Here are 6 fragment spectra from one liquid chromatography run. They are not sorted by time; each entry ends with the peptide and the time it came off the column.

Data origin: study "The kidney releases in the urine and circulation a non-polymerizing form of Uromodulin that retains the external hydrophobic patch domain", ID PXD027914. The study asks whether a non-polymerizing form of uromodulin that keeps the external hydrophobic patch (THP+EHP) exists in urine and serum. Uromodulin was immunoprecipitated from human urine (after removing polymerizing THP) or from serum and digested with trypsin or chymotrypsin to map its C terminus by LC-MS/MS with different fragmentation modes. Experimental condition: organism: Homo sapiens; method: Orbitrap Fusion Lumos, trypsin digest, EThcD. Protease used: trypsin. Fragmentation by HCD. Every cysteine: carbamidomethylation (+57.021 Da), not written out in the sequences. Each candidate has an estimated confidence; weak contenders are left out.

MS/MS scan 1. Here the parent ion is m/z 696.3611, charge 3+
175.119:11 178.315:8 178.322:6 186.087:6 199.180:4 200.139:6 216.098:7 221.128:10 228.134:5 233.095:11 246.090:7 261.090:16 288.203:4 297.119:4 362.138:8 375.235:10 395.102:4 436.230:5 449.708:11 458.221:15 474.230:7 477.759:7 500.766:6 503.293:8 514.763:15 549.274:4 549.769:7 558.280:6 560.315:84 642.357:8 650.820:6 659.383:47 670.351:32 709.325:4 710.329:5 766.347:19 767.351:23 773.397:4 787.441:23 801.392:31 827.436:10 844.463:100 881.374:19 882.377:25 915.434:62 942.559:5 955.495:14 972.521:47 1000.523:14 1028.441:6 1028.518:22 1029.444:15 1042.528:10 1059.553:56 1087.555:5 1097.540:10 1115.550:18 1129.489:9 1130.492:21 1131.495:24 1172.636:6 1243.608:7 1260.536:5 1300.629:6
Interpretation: TSREPVMNLSQGQVGQSLR
Conf.: secure
Matched peaks: y1 175.119, y2 288.203, y3 375.235, y4 503.293, y5 560.315, y6 659.383, y7 787.441, y8 844.463, y9 972.521, y10 1059.553, y11 1172.636, b4 474.230, b6 670.351, b7 801.392, b8 915.434, b8 2+ 458.221, b9 1028.518, b9 2+ 514.763, b10 1115.550, b10 2+ 558.280, b11 1243.608, b12 1300.629, b12 2+ 650.820, y6-NH3 642.357, y8-NH3 827.436, y9-NH3 955.495, y9-H2O 2+ 477.759, y10-NH3 1042.528, b8-NH3 2+ 449.708, b10-H2O 1097.540, b10-H2O 2+ 549.274, b10-NH3 2+ 549.769, a7 773.397, a9 1000.523, a10 1087.555, internal QG 186.087, internal NL-CO 200.139, internal SQ 216.098, internal NL 228.134, internal MN 246.090
RT (min): 58.2

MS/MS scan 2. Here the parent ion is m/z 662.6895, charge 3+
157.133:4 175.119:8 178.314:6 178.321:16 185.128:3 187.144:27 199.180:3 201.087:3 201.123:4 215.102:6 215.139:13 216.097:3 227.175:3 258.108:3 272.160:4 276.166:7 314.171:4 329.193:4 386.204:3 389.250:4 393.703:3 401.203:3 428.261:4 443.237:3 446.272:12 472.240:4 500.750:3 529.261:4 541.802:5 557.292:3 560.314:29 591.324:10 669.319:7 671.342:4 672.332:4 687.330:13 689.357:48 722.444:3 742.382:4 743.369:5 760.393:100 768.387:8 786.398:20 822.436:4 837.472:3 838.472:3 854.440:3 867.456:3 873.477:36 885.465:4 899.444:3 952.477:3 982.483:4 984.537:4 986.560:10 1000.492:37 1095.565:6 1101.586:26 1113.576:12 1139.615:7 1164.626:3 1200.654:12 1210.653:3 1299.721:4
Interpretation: TLGEASQVVDLLAENGLTR
Conf.: secure
Matched peaks: y1 175.119, y2 276.166, y3 389.250, y4 446.272, y5 560.314, y6 689.357, y7 760.393, y8 873.477, y9 986.560, y10 1101.586, y11 1200.654, y12 1299.721, b2 215.139, b3 272.160, b4 401.203, b5 472.240, b7 687.330, b8 786.398, b9 885.465, b10 1000.492, b11 1113.576, y4-H2O 428.261, y6-H2O 671.342, y6-NH3 672.332, y7-H2O 742.382, y7-NH3 743.369, b7-H2O 669.319, b8-H2O 768.387, b9-H2O 867.456, b10-H2O 982.483, b11-H2O 1095.565, a2 187.144, internal LA-CO 157.133, internal LA 185.128, internal LL-CO 199.180, internal EA 201.087, internal VD 215.102, internal SQ 216.097, internal LL 227.175, internal GEA 258.108, internal VVD 314.171, internal ASQV 386.204
RT (min): 143.8

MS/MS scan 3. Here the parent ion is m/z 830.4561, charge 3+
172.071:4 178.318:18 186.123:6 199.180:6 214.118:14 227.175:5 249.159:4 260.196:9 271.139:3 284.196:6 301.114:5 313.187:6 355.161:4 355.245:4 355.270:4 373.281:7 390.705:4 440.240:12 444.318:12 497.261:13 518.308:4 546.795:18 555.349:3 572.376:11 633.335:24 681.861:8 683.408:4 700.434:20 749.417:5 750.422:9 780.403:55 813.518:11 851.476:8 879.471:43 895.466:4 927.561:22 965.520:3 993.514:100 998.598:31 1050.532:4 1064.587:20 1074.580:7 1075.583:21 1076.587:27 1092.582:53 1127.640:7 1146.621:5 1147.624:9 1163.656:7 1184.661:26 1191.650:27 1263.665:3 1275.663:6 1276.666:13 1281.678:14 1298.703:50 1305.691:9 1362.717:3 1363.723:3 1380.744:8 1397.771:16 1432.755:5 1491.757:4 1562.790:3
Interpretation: RVVYDFVNVVNGEANLQQALIK
Conf.: secure
Matched peaks: y2 260.196, y3 373.281, y4 444.318, y5 572.376, y6 700.434, y7 813.518, y8 927.561, y9 998.598, y10 1127.640, y11 1184.661, y12 1298.703, y13 1397.771, b3 355.245, b4 518.308, b5 633.335, b6 780.403, b6 2+ 390.705, b7 879.471, b7 2+ 440.240, b8 993.514, b8 2+ 497.261, b9 1092.582, b9 2+ 546.795, b10 1191.650, b11 1305.691, b12 1362.717, b12 2+ 681.861, b13 1491.757, b14 1562.790, b16 2+ 895.466, y3-H2O 355.270, y5-NH3 555.349, y6-NH3 683.408, y12-NH3 1281.678, y13-NH3 1380.744, b9-H2O 1074.580, b19-NH3 2+ 1050.532, a7 851.476, a8 965.520, a9 1064.587, a10 1163.656, internal NG 172.071, internal VN-CO 186.123, internal LI-CO 199.180, internal VN 214.118, internal LI 227.175, internal VNG 271.139, internal NGE 301.114, internal VNV 313.187, b12 isotope 1363.723
RT (min): 130.8

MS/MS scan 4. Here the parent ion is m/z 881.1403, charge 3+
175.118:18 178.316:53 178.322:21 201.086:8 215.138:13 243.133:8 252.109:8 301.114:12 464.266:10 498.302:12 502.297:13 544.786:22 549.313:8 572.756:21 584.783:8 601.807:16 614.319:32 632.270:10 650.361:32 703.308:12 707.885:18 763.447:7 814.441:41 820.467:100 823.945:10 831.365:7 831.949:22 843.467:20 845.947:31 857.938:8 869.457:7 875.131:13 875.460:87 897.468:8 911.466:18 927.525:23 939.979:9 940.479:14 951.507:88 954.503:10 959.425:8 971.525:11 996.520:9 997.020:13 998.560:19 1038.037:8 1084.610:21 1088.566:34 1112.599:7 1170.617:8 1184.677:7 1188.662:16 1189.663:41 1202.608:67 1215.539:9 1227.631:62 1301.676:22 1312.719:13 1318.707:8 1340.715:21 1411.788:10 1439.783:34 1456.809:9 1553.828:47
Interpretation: REIVSTQIANDLVNHMGITFVQR
Conf.: probable
Matched peaks: y1 175.118, y4 549.313, y5 650.361, y6 763.447, y7 820.467, y8 951.507, y9 1088.566, y9 2+ 544.786, y10 1202.608, y10 2+ 601.807, y11 1301.676, y12 2+ 707.885, y15 2+ 857.938, b4 498.302, b7 814.441, b8 927.525, b8 2+ 464.266, b9 998.560, b10 1112.599, b11 1227.631, b11 2+ 614.319, b12 1340.715, b13 1439.783, b14 1553.828, b15 2+ 845.947, b16 2+ 911.466, b17 2+ 939.979, b18 2+ 996.520, b19-H2O 2+ 1038.037, a10 1084.610, a12 1312.719, a13 1411.788, parent-H2O 3+ 875.131, parent-NH3 3+ 875.460, internal IT 215.138, internal EI 243.133, internal NH 252.109, internal AND 301.114, b17 2+ isotope 940.479, b18 2+ isotope 997.020
RT (min): 123.6

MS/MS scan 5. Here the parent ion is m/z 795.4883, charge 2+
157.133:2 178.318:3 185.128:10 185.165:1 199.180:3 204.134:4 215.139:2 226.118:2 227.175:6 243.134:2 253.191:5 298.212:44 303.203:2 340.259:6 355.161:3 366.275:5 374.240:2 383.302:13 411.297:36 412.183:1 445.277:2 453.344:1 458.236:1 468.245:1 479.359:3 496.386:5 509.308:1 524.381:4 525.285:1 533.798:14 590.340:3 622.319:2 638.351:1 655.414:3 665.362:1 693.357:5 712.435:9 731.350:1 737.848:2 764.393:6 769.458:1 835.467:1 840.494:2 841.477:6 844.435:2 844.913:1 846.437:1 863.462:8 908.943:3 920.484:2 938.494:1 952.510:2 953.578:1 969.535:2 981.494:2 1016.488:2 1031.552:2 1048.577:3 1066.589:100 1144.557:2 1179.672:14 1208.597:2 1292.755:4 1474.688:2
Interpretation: IALLLPQEGPLAAVGK
Conf.: secure
Matched peaks: y2 204.134, y3 303.203, y4 374.240, y5 445.277, y7 655.414, y8 712.435, y9 841.477, y10 969.535, y11 1066.589, y11 2+ 533.798, y12 1179.672, y12 2+ 590.340, y13 1292.755, b2 185.128, b3 298.212, b4 411.297, b5 524.381, y10-NH3 952.510, y11-H2O 1048.577, y11-NH3 2+ 525.285, a2 157.133, a4 383.302, a5 496.386, internal LL-CO 199.180, internal PQ 226.118, internal LL 227.175, internal LLL 340.259, internal PQE 355.161, internal PQEG 412.183, internal LPQE 468.245, internal PLAAVG 509.308, internal PQEGPL 622.319
RT (min): 128.7

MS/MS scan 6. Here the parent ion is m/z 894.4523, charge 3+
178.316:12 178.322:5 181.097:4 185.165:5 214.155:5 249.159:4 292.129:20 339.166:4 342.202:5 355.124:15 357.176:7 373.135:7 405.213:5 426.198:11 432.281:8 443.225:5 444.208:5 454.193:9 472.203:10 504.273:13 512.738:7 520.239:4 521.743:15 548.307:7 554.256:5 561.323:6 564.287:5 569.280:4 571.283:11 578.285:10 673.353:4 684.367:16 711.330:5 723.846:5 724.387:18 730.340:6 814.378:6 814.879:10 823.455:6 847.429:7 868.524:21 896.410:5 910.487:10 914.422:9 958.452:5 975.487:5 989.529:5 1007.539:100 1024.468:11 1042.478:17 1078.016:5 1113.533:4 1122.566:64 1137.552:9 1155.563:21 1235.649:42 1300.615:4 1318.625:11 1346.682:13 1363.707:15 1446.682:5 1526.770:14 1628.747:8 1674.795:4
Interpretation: EGADVKEGQQLYQIDPSVYEATLK
Conf.: secure
Matched peaks: y4 432.281, y5 561.323, y6 724.387, y7 823.455, y8 910.487, y9 1007.539, y9 2+ 504.273, y10 1122.566, y11 1235.649, y12 1363.707, y13 1526.770, b4 373.135, b5 472.203, b9 914.422, b10 1042.478, b10 2+ 521.743, b11 1155.563, b11 2+ 578.285, b12 1318.625, b13 1446.682, b13 2+ 723.846, b15 1674.795, y9-H2O 989.529, y12-NH3 1346.682, y12-H2O 2+ 673.353, b4-H2O 355.124, b5-H2O 454.193, b7-H2O 711.330, b9-H2O 896.410, b10-H2O 1024.468, b10-H2O 2+ 512.738, b11-H2O 1137.552, b11-H2O 2+ 569.280, b12-H2O 1300.615, a5 444.208, internal YQ 292.129, internal QID 357.176, internal QLY 405.213, internal KEGQ 443.225, internal YQID 520.239
RT (min): 107.4